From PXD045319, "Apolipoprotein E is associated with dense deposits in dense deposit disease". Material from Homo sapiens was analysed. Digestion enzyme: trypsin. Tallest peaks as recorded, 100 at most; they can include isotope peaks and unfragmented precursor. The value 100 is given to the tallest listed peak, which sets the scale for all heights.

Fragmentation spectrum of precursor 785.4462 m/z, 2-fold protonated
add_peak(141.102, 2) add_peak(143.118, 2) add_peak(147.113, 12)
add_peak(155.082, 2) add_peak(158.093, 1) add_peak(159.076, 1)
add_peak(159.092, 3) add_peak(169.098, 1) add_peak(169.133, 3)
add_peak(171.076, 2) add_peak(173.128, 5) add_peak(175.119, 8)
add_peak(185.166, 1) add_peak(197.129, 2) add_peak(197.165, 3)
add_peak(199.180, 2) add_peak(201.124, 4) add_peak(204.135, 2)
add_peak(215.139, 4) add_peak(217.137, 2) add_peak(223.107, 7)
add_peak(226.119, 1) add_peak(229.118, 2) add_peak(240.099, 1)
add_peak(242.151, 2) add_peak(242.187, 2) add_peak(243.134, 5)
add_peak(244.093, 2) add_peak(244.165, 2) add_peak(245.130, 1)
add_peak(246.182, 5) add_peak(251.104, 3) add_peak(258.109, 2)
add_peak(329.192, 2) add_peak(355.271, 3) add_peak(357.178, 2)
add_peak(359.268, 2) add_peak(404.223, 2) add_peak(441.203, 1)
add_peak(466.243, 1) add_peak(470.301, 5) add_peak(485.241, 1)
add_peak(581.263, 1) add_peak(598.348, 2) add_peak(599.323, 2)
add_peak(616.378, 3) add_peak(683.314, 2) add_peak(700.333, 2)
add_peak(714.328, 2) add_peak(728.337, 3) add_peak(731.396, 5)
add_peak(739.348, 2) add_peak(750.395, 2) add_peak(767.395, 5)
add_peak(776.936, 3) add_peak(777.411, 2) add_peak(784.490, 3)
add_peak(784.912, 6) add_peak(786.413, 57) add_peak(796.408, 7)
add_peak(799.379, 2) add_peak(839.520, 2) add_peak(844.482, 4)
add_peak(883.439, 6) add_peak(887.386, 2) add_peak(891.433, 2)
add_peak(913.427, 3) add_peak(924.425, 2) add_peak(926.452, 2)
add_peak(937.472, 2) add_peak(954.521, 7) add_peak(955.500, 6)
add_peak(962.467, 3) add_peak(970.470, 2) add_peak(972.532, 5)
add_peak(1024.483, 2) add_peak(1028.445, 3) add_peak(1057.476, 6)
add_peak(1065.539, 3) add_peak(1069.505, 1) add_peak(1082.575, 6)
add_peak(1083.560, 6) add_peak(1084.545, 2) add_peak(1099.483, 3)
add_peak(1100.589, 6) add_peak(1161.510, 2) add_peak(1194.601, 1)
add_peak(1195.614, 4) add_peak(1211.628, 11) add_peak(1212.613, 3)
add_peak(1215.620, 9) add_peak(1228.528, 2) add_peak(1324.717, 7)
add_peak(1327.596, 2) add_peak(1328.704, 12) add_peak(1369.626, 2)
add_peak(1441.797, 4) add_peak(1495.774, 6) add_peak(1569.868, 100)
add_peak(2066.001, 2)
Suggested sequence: KLLDQQLDQELVK [99%]
Modifications: none; Formula: C69H120N18O23; Precursor error: +0.3 ppm; Backbone bonds with an ion: 12 of 12; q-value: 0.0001; Source protein: Involucrin (IVL, P07476); Neutral mass: 1568.878 Da; Stretches of unproven order: none
Peaks accounted for: 147.113 [y_1], 246.182 [y_2], 359.268 [y_3], 616.378 [y_5], 731.396 [y_6], 844.482 [y_7], 972.532 [y_8], 1100.589 [y_9], 1215.620 [y_10], 1328.704 [y_11], 1441.797 [y_12], 242.187 [b_2], 355.271 [b_3], 470.301 [b_4], 598.348 [b_5], 954.521 [b_8], 1082.575 [b_9], 1211.628 [b_10], 1324.717 [b_11], 955.500 [y_8-NH3], 1083.560 [y_9-NH3], 1065.539 [b_9-NH3], 1194.601 [b_10-NH3], 776.936 [p-NH3++], 357.178 [int. LDQ]